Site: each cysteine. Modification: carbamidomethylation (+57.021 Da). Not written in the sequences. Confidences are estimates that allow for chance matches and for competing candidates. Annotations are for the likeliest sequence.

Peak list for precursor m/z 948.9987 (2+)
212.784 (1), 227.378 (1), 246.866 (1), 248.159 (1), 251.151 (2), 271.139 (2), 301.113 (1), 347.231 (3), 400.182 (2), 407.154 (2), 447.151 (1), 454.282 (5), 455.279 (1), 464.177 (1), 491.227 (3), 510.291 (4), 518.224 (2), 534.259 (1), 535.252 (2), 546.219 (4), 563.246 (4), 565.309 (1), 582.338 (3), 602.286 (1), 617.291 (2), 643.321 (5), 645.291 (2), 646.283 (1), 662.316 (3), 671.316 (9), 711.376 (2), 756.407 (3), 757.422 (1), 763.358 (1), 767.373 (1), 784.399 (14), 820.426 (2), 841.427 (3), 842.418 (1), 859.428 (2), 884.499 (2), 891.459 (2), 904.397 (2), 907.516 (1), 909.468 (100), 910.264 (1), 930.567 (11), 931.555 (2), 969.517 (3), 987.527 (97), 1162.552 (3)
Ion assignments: y2 (248.159), y3 (347.231), y4 (510.291), y8 (909.468), y8-18 (891.459), b7-18 (842.418), b13-17(2+) (767.373), int VGN (271.139), int GNE (301.113), int VGNE (400.182), int NEY (407.154), int GNEY (464.177)
Matches: {"ALCYPRVKVGNEYVTK": "probable"}
Elemental formula: C85H137N23O24S | Mass error: -5.2 ppm | Intensity explained: 37% | Observed mass: 1895.983 Da | Order taken from the database: A1-K8, V9-E12, T15-K16

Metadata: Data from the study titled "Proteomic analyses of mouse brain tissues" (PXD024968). Sampled organism(s): Mus musculus. The enzyme used for digestion was trypsin. The peptide ions were fragmented by HCD; the mass spectrometer was Q Exactive HF.